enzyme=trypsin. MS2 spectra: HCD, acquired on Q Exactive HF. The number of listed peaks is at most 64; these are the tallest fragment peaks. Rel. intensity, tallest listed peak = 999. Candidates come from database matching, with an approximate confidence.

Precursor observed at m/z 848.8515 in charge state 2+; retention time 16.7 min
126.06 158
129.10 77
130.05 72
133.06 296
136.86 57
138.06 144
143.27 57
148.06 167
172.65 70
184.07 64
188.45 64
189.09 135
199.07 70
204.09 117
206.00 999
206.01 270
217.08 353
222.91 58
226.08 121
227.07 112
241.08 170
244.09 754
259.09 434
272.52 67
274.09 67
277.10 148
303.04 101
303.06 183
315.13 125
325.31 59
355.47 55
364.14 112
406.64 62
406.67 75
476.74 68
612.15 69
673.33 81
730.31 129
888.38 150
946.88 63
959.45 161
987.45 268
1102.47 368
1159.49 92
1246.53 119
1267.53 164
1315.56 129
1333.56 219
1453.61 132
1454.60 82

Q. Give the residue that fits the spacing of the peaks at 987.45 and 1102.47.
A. The difference is 115.02, which corresponds to aspartate (D), residue mass 115.03.

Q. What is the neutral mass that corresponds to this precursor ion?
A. Neutral mass: 1695.688 Da; formula: (m/z − 1.00728) × 2.

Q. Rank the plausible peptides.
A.
* DQADGSRASVDSGSSEE [almost certain, 99%]

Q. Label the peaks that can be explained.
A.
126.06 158 unassigned
129.10 77 unassigned
130.05 72 y1-H2O
133.06 296 unassigned
136.86 57 unassigned
138.06 144 unassigned
143.27 57 unassigned
148.06 167 y1
172.65 70 unassigned
184.07 64 unassigned
188.45 64 unassigned
189.09 135 int(SE-CO)
199.07 70 int(SE-H2O)
204.09 117 unassigned
206.00 999 unassigned
206.01 270 unassigned
217.08 353 int(SE)
222.91 58 unassigned
226.08 121 b2-H2O
227.07 112 b2-NH3
241.08 170 unassigned
244.09 754 b2
259.09 434 y2-H2O
272.52 67 unassigned
274.09 67 unassigned
277.10 148 y2
303.04 101 unassigned
303.06 183 unassigned
315.13 125 b3
325.31 59 unassigned
355.47 55 unassigned
364.14 112 y3
406.64 62 unassigned
406.67 75 unassigned
476.74 68 unassigned
612.15 69 unassigned
673.33 81 unassigned
730.31 129 b7
888.38 150 b9
946.88 63 unassigned
959.45 161 a10
987.45 268 b10
1102.47 368 b11
1159.49 92 unassigned
1246.53 119 b13
1267.53 164 y13
1315.56 129 b14-H2O
1333.56 219 b14
1453.61 132 y15
1454.60 82 unassigned

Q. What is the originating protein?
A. Polymeric immunoglobulin receptor (PIGR, P01833), residues 616 to 632.